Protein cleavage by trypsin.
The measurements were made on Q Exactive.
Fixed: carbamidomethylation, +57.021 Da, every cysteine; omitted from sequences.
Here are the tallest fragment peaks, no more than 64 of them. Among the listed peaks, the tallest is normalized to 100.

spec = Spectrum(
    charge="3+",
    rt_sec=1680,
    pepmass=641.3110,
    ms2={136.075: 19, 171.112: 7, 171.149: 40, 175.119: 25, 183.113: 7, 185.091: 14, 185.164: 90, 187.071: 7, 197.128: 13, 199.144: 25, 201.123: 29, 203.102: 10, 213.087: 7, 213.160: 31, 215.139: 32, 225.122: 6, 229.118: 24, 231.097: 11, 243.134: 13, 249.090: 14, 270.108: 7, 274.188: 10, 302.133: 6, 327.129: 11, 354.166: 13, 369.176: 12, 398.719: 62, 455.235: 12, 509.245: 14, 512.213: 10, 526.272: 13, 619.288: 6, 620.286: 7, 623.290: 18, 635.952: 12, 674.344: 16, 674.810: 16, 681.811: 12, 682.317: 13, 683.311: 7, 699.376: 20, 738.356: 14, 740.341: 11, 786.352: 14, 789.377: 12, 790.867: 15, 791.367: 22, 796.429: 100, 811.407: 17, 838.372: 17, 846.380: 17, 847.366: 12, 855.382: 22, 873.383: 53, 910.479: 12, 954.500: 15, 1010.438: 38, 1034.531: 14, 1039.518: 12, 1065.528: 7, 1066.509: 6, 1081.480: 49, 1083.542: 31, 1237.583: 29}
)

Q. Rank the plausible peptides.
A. IVETNQGVAHSYNGNYR [high, 99%]

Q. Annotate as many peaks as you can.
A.
a2: 185.164
y7: 873.383
y9: 1081.480
y8: 1010.438
b2: 213.160
y11: 1237.583
y1: 175.119
y14^2+ iso1: 791.367
y15^2+: 855.382
Imm-Y: 136.075
y5: 623.290
y15-18^2+: 846.380
y12-17^2+: 674.810
y14^2+: 790.867
y6: 786.352
y4: 509.245
y13^2+: 740.341
y12^2+: 683.311
y11^2+: 619.288

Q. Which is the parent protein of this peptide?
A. ABC transporter domain-containing protein (PANT1444_LOCUS16223, A0A7S0F1X2), residues 517 to 533.

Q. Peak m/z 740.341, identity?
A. At m/z 740.341 the ion is y13^2+, which denotes the last 13 residues (NQGVAHSYNGNYR), charge 2+.

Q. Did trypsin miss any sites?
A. None.